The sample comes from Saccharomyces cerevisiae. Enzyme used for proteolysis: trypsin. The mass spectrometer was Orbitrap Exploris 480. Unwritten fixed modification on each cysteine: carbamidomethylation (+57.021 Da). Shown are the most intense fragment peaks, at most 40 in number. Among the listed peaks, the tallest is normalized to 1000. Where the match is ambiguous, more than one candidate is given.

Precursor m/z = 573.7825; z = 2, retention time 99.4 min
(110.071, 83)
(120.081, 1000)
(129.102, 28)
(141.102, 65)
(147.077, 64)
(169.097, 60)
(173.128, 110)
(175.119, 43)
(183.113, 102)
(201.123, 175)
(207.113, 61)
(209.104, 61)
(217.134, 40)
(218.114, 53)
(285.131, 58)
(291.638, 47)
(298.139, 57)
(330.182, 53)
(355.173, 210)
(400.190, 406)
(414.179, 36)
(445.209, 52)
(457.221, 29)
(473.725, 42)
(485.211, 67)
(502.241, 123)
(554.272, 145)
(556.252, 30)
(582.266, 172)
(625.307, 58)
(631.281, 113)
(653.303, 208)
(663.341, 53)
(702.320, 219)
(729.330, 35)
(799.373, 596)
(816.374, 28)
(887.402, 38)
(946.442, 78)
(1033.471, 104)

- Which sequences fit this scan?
  ISFPAEFHAQ
Certainty: high

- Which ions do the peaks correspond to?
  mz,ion
120.081,immonium F
799.373,y7
400.190,y7++
702.320,y6
355.173,y3
653.303,internal PAEFHA
201.123,b2
582.266,internal PAEFH
502.241,y4
631.281,y5
173.128,a2
1033.471,y9
183.113,b2-H2O
110.071,immonium H
946.442,y8
485.211,y4-NH3
141.102,internal PA-CO
147.077,y1
209.104,internal HA
169.097,internal PA
298.139,internal PAE
218.114,y2
330.182,b3-H2O
445.209,internal FPAE
473.725,y8++
414.179,internal EFH